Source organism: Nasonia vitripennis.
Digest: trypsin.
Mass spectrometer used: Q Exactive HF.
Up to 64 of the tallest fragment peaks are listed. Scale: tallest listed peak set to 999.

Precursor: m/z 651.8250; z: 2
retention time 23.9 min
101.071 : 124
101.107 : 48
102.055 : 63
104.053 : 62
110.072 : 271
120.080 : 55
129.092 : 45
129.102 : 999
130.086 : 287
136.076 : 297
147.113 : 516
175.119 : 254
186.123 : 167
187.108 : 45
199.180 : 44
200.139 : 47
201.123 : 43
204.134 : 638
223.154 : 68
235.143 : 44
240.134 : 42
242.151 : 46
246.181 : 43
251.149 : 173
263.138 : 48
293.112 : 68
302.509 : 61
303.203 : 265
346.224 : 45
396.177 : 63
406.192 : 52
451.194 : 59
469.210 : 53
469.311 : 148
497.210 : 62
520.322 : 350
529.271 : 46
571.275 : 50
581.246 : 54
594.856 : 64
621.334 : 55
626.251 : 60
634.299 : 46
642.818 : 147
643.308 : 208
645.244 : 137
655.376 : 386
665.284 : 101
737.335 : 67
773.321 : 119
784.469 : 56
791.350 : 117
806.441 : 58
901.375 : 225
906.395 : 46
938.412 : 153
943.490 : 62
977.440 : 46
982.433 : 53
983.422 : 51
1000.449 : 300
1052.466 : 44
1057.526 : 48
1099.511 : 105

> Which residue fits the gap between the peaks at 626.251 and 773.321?
Gap: 147.070 | Match: phenylalanine (F) | Residue mass: 147.068

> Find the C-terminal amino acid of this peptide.
Lysine, written K.

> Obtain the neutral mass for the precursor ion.
1301.635 Da, obtained as 2 × (m/z − 1.00728).

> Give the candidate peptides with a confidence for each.
SGTNHEFQVVGK
Conf.: 0.99
Runners-up: -

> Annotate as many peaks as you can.
- imm(Q), 101.07
- imm(K), 101.11
- imm(E), 102.06
- imm(H), 110.07
- imm(F), 120.08
- y1-H2O, 129.10
- y1-NH3, 130.09
- y1, 147.11
- y2-H2O, 186.12
- y2-NH3, 187.11
- y2, 204.13
- y3, 303.20
- b8 2+, 451.19
- b5, 497.21
- y9 2+, 529.27
- b6, 626.25
- precursor-H2O 2+, 642.82
- precursor-NH3 2+, 643.31
- b7, 773.32
- y7, 806.44
- b8, 901.38
- y8, 943.49
- b9-H2O, 982.43
- b9-NH3, 983.42
- b9, 1000.45
- b10, 1099.51

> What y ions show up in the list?
y1, y2, y3, y7, y8 and y9.

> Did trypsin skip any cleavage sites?
It has none.

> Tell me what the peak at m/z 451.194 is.
Peak at m/z 451.194, assigned b8 2+: the first 8 residues (SGTNHEFQ), charge 2+.